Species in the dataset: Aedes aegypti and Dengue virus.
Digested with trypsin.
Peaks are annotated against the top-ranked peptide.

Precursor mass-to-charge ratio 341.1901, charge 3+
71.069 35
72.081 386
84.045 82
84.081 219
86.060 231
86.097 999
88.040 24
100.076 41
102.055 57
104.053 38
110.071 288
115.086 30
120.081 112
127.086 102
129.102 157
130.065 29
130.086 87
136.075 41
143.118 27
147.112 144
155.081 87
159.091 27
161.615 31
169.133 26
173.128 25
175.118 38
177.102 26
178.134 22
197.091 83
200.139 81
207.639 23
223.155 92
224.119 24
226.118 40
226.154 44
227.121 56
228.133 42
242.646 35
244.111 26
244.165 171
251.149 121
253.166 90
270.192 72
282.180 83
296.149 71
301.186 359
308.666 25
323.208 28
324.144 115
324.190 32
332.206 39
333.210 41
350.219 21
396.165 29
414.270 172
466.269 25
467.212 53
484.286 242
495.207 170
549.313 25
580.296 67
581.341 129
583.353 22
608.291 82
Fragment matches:
147.112  y1 +K
244.165  y2 +P
301.186  y3 +G
414.270  y4 +L
207.639  y4++
324.144  b2 +HW
495.207  b5 +GGG
608.291  b6 +L
129.102  y1-H2O
130.086  y1-NH3
226.154  y2-H2O
296.149  a2
467.212  a5
580.296  a6
127.086  internal GP-CO
155.081  internal GP
228.133  internal GGL
84.081  Imm-K-NH3
86.097  Imm-L/I
110.071  Imm-H
159.091  Imm-W
Peptide matches:
1) HWGGGLLGPK, confident, 99%
Elemental formula: C48H72N14O11 | Calculated monoisotopic mass: 1020.5505 Da | Mass error: -2.0 ppm | Matched intensity: 56% | Cleavages seen: 6 of 9 | Neutral mass: 1020.548 Da | Order not shown by the fragments: H1-W2